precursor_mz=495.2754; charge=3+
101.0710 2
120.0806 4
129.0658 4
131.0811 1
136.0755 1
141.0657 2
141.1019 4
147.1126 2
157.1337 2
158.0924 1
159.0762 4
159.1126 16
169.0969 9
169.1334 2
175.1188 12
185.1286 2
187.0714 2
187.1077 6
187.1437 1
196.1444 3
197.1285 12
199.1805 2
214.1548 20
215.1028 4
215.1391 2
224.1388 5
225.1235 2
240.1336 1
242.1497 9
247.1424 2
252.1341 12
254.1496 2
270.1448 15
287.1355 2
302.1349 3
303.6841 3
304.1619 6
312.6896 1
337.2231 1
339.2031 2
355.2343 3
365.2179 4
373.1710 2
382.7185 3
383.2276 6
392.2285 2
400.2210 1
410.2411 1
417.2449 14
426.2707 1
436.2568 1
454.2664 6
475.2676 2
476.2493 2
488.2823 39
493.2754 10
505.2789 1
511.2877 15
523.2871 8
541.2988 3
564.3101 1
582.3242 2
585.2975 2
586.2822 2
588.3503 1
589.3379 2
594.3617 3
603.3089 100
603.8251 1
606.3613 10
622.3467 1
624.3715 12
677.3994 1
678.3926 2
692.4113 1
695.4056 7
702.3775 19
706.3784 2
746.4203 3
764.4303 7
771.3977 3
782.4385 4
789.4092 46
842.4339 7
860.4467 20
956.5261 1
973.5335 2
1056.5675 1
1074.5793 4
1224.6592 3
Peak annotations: 175.1188 (y1), 304.1619 (y2), 417.2449 (y3), 488.2823 (y4), 603.3089 (y5), 702.3775 (y6), 789.4092 (y7), 860.4467 (y8), 973.5335 (y9), 1074.5793 (y10), 242.1497 (b2), 339.2031 (b3), 410.2411 (b4), 511.2877 (b5), 624.3715 (b6), 695.4056 (b7), 782.4385 (b8), 158.0924 (y1-NH3), 287.1355 (y2-NH3), 400.2210 (y3-NH3), 585.2975 (y5-H2O), 586.2822 (y5-NH3), 771.3977 (y7-H2O), 842.4339 (y8-H2O), 1056.5675 (y10-H2O), 564.3101 (y11-H2O(2+)), 1224.6592 (y12-H2O), 224.1388 (b2-H2O), 225.1235 (b2-NH3), 392.2285 (b4-H2O), 493.2754 (b5-H2O), 606.3613 (b6-H2O), 677.3994 (b7-H2O), 764.4303 (b8-H2O), 101.0710 (a1), 214.1548 (a2), 131.0811 (int. AS-CO), 141.0657 (int. AS-H2O), 141.1019 (int. PA-CO), 157.1337 (int. LA-CO), 159.0762 (int. AS), 159.1126 (int. SV-CO), 169.0969 (int. PA), 185.1286 (int. LA), 187.0714 (int. DA), 187.1077 (int. SV), 187.1437 (int. TL-CO), 197.1285 (int. TL-H2O), 215.1028 (int. VD), 215.1391 (int. TL), 252.1341 (int. PAT-H2O), 270.1448 (int. PAT), 302.1349 (int. SVD), 373.1710 (int. ASVD), 383.2276 (int. IPAT), 454.2664 (int. PATLA), 541.2988 (int. PATLAS)
Shortlist:
#1 QIPATLASVDALER	confident
Modifications: none; Molecular formula: C64H110N18O22; Precursor error: +0.1 ppm; Cleavages seen: 12 of 13; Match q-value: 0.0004; Observed mass: 1482.804 Da

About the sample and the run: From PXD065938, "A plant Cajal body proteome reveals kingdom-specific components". The sample derives from Nicotiana benthamiana. Formaldehyde-fixed leaves; FANS then FAPS of CoilinA-GFP particles, ultracentrifugation; or TurboID biotin labelling with streptavidin enrichment. SDS-PAGE in-gel digestion, C18 StageTips; nanoLC-MS/MS on Exploris 480 (top20 HCD) or Q Exactive HF (top7). Sample details: material: leaf nuclear fractions and isolated Cajal bodies; extract: fluorescence-activated sorted nuclei and particles, crosslink reversed; method: label-free, Orbitrap Exploris 480, top20 HCD; pooled peak list. Digestion protease: trypsin. Processing: isotope clusters collapsed and converted to charge 1; other peaks left as measured.